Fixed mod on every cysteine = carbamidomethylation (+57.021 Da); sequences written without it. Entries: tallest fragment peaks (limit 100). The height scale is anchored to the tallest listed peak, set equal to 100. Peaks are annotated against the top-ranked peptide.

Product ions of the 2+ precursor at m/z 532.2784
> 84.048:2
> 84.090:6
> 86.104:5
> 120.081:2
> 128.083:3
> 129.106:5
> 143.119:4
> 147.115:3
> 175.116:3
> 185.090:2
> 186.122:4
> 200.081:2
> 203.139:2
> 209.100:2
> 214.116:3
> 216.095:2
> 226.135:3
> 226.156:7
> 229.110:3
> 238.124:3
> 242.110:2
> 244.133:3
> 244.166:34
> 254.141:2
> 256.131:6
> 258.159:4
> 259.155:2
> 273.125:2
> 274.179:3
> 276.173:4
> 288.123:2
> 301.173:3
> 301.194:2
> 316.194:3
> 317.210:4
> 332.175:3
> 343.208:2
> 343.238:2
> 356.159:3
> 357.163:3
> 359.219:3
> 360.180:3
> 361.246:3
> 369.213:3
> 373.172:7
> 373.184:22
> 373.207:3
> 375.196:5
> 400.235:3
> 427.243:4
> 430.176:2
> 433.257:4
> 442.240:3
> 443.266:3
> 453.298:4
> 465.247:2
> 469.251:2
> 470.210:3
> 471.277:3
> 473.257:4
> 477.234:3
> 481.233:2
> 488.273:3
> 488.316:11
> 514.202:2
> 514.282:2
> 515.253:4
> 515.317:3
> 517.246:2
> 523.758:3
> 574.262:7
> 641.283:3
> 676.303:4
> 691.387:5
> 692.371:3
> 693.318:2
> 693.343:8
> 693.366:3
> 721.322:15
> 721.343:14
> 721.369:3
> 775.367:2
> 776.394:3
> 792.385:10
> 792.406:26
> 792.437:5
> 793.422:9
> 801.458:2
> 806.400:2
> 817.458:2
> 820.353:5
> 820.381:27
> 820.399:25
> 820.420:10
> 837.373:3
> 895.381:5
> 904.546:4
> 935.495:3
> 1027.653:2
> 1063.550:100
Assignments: 147.115 -> y1, 244.166 -> y2, 343.238 -> y3, 691.387 -> y7, 806.400 -> y8, 258.159 -> b2, 373.184 -> b3, 517.246 -> b5, 574.262 -> b6, 721.322 -> b7, 820.399 -> b8, 226.156 -> y2-H2O, 356.159 -> b3-NH3, 792.406 -> a8, 523.758 -> parent-NH3(2+), 120.081 -> imm. F
Peptide: RTN[Deamidated]SGGFVPK
Confidence: 0.99
Modified residues: deamidation on N3
Formula: C46H74N14O15
Calculated mass: 1062.5458 Da
Precursor error: -3.3 ppm
Backbone bonds with an ion: 7 of 9
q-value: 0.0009
Neutral mass: 1062.542 Da

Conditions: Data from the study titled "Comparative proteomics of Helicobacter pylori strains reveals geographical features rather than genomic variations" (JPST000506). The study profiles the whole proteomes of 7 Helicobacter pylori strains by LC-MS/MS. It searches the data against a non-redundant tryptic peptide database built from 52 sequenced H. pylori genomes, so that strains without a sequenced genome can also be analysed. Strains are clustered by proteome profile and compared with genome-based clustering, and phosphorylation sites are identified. Recorded for this sample: organism: Helicobacter pylori. Protein digestion was performed with trypsin.